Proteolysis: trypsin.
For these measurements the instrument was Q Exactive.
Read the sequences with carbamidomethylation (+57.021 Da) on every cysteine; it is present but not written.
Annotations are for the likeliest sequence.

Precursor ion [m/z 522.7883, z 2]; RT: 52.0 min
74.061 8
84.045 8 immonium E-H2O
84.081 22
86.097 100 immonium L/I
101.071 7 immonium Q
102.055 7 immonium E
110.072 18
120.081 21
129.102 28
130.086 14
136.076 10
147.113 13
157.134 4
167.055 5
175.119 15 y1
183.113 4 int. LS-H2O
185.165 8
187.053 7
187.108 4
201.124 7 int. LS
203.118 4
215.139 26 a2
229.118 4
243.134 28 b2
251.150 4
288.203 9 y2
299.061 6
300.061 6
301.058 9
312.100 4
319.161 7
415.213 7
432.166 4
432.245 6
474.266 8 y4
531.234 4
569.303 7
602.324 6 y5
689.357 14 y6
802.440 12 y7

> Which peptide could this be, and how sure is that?
LELSQGELR
How sure: 99%
Also possible: none